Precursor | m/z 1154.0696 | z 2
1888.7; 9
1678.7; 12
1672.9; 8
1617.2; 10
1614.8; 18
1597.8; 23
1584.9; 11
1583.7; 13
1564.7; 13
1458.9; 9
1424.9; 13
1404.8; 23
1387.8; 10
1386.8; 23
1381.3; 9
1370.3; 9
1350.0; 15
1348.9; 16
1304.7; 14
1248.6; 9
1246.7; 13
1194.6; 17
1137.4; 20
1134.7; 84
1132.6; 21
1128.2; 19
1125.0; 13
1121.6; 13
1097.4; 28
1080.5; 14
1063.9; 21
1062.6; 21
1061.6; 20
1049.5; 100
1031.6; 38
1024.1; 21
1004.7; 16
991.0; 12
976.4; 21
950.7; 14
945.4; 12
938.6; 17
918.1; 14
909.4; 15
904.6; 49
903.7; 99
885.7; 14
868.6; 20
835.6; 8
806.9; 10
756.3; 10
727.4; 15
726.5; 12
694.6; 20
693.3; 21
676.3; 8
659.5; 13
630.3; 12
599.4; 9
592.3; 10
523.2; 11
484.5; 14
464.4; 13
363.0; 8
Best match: N[+0.9840]GTLDKNSQTVSGTPITQTESK
Probability correct: 0.40
Lower-ranked matches: NGTLDKNSQ[+0.9840]TVSGTPITQTESK [0.20]; NGTLDKN[+0.9840]SQTVSGTPITQTESK [0.15]
Peak annotations for the leading candidate:
903.7 y8
904.6 y8+i
1404.8 b14
1386.8 b14-H2O
1597.8 b16-NH3
693.3 y6
1061.6 y10
1614.8 b16
1004.7 y9
1348.9 y13
727.4 b7-NH3
1350.0 y13+i
484.5 b5-H2O
464.4 y4
1246.7 b12
726.5 b7-H2O
630.3 b6
592.3 y5
1458.9 y14-H2O

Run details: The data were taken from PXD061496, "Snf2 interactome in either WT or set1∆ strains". The sample analysed here came from Saccharomyces cerevisiae. Conditions of this sample: material: Snf2-GFP affinity purification; extract: GFP nanobody pull-down, in-gel trypsin digest. Protease used: trypsin. The instrument was Orbitrap Fusion. Fragment masses are of low resolution, good to about 0.5 m/z.